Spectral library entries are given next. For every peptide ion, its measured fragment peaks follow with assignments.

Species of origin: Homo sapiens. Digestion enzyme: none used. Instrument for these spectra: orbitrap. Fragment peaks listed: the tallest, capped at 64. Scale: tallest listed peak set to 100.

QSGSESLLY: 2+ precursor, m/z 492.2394
70.065;6,
72.082;8,
74.061;3,
84.045;3 (immonium E-H2O),
84.082;4,
86.097;100 (immonium L/I),
89.061;2,
101.072;3 (a1),
102.056;2 (immonium E),
110.072;2,
118.087;2,
119.050;3,
120.082;8,
123.045;3,
129.103;6,
133.086;4,
136.076;36 (immonium Y),
147.045;3,
157.134;3,
165.055;31,
171.100;2,
173.129;3 (internal SL-CO),
182.082;48 (y1),
198.088;2 (b2-H2O),
199.072;7 (b2-NH3),
199.181;2,
201.125;3 (internal SL),
216.099;3 (b2),
232.097;2,
242.151;2,
283.111;2,
294.147;2,
295.166;8 (y2),
311.174;2,
312.158;2,
315.132;3,
325.115;5,
343.126;8 (b4-NH3),
346.097;2,
361.138;2 (internal SGSE),
412.152;2,
430.161;3,
433.217;3,
438.202;2,
448.173;2,
454.158;3,
471.187;3 (b5-H2O),
489.195;3 (b5),
523.180;3,
525.230;5,
540.207;8,
541.191;6,
543.244;3,
558.217;11 (b6-H2O),
559.204;2 (b6-NH3),
561.258;2,
576.228;5 (b6),
625.297;2,
643.298;2,
653.291;5,
654.281;2,
661.317;2 (a7),
671.302;6 (b7-H2O),
689.316;2 (b7)
Certainty: 99%

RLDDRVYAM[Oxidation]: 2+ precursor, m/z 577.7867
86.097;2 (immonium L/I),
115.087;1,
129.103;2,
136.076;5 (immonium Y),
157.110;1,
166.054;3 (y1),
173.093;1 (y2-CH4SO),
180.067;2,
214.164;2,
235.111;1,
237.092;1 (y2),
328.677;3 (b5²⁺),
364.215;4,
371.207;1,
378.215;2 (b6²⁺),
385.221;7 (b3),
437.236;1,
445.747;17,
451.234;1 (b7-NH3²⁺),
459.743;3 (b7²⁺),
481.265;6,
500.248;5 (b4),
503.779;3,
504.268;8,
510.753;1,
523.794;1,
532.275;2,
536.783;2,
537.276;14,
545.295;7,
545.789;100 (parent-CH4SO²⁺),
560.267;1,
570.274;2,
591.327;2 (y5-CH4SO),
639.321;2 (b5-NH3),
655.323;1 (y5),
706.356;4 (y6-CH4SO),
738.389;6 (b6-NH3),
770.355;2 (y6),
821.376;1 (y7-CH4SO),
873.454;1,
901.451;3 (b7-NH3),
926.519;5,
934.469;2 (y8-CH4SO),
944.476;1,
977.474;1,
989.519;8 (b8),
1031.526;1,
1136.555;18
Certainty: 99%